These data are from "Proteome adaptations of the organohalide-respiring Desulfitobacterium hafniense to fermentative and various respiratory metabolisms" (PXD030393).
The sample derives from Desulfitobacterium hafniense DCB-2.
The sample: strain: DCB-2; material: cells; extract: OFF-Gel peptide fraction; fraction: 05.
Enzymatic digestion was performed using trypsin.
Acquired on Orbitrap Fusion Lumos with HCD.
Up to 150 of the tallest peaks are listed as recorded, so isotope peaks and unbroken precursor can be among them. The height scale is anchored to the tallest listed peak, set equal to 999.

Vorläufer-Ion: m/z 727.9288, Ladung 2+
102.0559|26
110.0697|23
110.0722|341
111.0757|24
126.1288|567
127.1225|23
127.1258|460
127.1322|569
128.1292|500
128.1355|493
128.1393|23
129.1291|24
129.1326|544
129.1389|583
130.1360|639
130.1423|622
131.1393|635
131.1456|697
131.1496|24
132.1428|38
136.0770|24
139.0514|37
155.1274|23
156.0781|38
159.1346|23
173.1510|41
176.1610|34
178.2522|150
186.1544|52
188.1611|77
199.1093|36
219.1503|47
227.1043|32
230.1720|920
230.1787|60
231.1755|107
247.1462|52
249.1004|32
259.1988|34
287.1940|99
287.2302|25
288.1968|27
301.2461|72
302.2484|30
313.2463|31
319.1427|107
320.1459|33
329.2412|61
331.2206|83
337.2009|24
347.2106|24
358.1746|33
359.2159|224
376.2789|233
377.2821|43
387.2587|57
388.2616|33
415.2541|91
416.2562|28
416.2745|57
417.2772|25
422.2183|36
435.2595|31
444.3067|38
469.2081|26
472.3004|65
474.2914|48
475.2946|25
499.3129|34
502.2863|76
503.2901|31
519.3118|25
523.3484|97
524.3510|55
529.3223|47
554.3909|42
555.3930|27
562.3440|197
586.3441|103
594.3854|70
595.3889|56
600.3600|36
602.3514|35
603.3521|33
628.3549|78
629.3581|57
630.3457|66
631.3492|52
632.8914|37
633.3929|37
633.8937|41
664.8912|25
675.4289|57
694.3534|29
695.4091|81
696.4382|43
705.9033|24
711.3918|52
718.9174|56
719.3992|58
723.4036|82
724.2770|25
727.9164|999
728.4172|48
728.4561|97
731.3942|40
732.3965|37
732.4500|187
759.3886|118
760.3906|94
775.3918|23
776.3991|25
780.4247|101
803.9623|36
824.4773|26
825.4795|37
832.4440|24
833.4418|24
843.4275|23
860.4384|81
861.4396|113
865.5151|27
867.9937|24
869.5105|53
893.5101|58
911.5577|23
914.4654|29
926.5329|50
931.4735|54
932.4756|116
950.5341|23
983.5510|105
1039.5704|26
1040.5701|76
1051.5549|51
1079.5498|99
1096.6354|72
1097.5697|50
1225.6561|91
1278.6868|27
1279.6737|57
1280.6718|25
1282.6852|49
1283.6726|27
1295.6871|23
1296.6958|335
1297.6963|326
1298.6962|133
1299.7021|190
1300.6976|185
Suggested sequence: (tmt)-EIGGHGIGEK(tmt)
Estimated probability: 0.99
PTMs: a TMT 6/10/11-plex tag on the N-terminus and a TMT 6/10/11-plex tag on K10
Calculated mass: 1453.8295 Da
Error: +9.3 ppm
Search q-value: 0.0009
From protein: Methionine aminopeptidase (map, B8FQ36)
Protein positions: 207-216
Taxon: Desulfitobacterium hafniense
Observed mass: 1453.843 Da
Residues whose order the peaks leave open: none
Marked peaks:
376.2789 y1
562.3440 y3
675.4289 y4
732.4500 y5
869.5105 y6
435.2595 y6++
926.5329 y7
983.5510 y8
1096.6354 y9
359.2159 b1
472.3004 b2
529.3223 b3
586.3441 b4
723.4036 b5
780.4247 b6
893.5101 b7
950.5341 b8
331.2206 a1
444.3067 a2
695.4091 a5
865.5151 a7
718.9174 precursor-H2O++
102.0559 imm(E)
110.0722 imm(H)
230.1720 intact tag
126.1288 reporter
127.1225 reporter
127.1258 reporter
127.1322 reporter
128.1292 reporter
128.1355 reporter
128.1393 reporter
129.1291 reporter
129.1326 reporter
129.1389 reporter
130.1360 reporter
130.1423 reporter
131.1393 reporter
131.1456 reporter
131.1496 reporter
111.0757 imm(H) M+1
132.1428 reporter M+1
231.1755 intact tag M+1
377.2821 y1 M+1